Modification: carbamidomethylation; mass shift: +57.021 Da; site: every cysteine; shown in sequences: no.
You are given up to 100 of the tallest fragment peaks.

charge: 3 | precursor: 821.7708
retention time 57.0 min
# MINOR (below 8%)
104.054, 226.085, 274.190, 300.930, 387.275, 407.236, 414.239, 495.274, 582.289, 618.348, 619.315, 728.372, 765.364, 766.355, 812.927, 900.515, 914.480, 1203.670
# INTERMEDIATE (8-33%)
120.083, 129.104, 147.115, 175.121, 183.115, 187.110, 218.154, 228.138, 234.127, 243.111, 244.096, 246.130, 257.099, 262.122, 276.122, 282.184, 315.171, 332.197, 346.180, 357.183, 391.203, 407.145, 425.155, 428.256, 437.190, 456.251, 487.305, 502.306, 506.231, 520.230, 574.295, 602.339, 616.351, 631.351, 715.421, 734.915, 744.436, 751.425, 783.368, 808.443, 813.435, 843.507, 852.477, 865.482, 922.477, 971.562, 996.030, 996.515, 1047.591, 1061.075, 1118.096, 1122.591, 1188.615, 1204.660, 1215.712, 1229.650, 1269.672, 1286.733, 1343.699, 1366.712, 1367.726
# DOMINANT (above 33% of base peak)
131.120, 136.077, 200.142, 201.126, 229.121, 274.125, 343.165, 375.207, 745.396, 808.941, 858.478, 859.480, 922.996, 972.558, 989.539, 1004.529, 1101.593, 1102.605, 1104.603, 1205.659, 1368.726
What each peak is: y1 +R (175.121) | y4 +QAL (487.305) | y5 +D (602.339) | y6 +I (715.421) | y7 +H (852.477) | y8 +H (989.539) | y8++ (495.274) | y10 +LI (1215.712) | y13++ +NTA (751.425) | y14++ +D (808.941) | y15++ +I (865.482) | y16++ +D (922.996) | y17++ +Y (1004.529) | y18++ +L (1061.075) | y19++ +N (1118.096) | b2 +VE (229.121) | b3 +N (343.165) | b4 +L (456.251) | b5 +Y (619.315) | y16-NH3++ (914.480) | b16-H2O++ (922.477) | a2 (201.126) | a3 (315.171) | a4 (428.256) | int ENL (357.183) | int NLY (391.203) | int NLYD (506.231) | imm(Y) (136.077)
Best candidate: VENLYDIDNTALIHHIDQALR [confident, 99%]
Theoretical neutral mass: 2462.2554 Da; Explained intensity: 37%; Cleavages seen: 14 of 20; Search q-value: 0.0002; Source protein: Protein translocase subunit SecA (secA, A0AAW9JZ44); Residues whose order the peaks leave open: V1-E2, N9-A11, Q18-L20

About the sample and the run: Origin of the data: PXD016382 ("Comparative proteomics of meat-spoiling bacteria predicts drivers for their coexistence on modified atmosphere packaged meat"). Conditions of this sample: material: bacterial cells; medium: meat simulation medium; time: exponential growth phase. The peptides come from proteins digested with trypsin. Run on Q Exactive HF-X, fragmented with HCD.